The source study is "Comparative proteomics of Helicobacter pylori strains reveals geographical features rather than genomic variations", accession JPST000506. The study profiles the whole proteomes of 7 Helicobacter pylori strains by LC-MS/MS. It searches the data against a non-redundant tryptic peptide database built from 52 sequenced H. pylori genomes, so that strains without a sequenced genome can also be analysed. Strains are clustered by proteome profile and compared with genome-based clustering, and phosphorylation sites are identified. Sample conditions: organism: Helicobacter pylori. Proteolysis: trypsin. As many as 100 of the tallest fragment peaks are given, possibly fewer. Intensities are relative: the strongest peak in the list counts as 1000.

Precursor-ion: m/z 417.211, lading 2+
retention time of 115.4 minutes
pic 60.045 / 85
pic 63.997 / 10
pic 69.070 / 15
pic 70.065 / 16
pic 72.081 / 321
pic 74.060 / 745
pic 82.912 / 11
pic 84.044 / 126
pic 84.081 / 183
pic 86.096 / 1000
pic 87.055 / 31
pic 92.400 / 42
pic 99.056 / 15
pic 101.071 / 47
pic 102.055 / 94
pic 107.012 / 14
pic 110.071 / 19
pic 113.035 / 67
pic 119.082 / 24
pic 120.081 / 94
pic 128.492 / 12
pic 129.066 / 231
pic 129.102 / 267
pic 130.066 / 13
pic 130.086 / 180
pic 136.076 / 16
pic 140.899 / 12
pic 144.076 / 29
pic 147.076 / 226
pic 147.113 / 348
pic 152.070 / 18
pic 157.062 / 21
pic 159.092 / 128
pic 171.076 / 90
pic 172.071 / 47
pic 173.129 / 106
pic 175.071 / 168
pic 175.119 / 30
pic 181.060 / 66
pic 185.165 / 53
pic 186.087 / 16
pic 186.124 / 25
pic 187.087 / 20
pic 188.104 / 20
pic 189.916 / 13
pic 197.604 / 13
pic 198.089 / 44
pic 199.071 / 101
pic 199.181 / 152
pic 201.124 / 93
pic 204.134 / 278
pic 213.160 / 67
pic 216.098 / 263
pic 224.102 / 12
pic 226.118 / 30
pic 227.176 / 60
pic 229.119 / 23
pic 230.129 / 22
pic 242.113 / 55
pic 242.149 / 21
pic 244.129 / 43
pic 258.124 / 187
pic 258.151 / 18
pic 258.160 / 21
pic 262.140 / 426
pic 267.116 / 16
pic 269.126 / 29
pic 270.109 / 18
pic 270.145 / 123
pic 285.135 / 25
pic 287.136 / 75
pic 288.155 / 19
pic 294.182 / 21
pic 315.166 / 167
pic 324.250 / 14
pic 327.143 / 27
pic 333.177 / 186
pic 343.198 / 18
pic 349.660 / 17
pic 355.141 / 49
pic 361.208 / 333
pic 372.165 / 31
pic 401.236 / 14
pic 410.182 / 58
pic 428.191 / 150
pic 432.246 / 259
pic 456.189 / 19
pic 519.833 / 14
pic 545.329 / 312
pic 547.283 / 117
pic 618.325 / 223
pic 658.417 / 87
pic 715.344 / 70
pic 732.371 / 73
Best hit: TNAWVDK (confidence 0.99)
PTMs: none; Elemental formula: C37H56N10O12; Monoisotopic mass: 832.4079 Da; Intensity explained: 43%; Order taken from the database: none
Assignments:
74.060,a1
262.140,y2
147.113,y1
361.208,y3
72.081,immonium V
129.102,y1-H2O
216.098,b2
618.325,y5
84.081,immonium K-NH3
130.086,y1-NH3
159.092,immonium W
547.283,y4
199.071,b2-NH3
287.136,b3
732.371,y6
715.344,y6-NH3
198.089,b2-H2O
244.129,y2-H2O
87.055,immonium N
372.165,int. NAW
269.126,b3-H2O
188.104,a2
456.189,b4-NH3
270.109,b3-NH3
343.198,y3-H2O